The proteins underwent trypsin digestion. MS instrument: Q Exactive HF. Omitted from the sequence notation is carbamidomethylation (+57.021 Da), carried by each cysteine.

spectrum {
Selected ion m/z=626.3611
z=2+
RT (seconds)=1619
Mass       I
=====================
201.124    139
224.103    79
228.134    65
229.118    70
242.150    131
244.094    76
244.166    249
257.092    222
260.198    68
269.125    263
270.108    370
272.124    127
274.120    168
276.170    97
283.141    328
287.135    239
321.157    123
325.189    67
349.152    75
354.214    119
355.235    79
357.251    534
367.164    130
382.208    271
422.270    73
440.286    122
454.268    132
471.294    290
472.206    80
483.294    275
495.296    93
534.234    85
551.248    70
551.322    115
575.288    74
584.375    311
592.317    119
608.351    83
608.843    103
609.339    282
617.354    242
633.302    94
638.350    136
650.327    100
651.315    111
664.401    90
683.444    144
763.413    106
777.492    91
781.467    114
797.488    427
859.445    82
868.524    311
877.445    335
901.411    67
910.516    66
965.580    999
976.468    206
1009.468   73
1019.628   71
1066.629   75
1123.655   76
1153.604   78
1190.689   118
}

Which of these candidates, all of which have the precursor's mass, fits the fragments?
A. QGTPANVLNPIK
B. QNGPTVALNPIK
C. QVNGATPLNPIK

QGTPANVLNPIK, listed as A.

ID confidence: 99%
Fragment assignments:
228.134 internal-LN
260.198 y2+
269.125 b3-H2O+
270.108 b3-NH3+
283.141 internal-PAN
287.135 b3+
325.189 internal-LNP
357.251 y3+
367.164 b4-NH3+
382.208 internal-PANV
454.268 y4-NH3+
471.294 y4+
483.294 y9++
495.296 internal-PANVL
551.248 b6-H2O+
584.375 y5+
609.339 internal-PANVLN
617.354 p-H2O++
650.327 b7-H2O+
651.315 b7-NH3+
683.444 y6+
763.413 b8-H2O+
797.488 y7+
868.524 y8+
877.445 b9-H2O+
965.580 y9+
1066.629 y10+
1123.655 y11+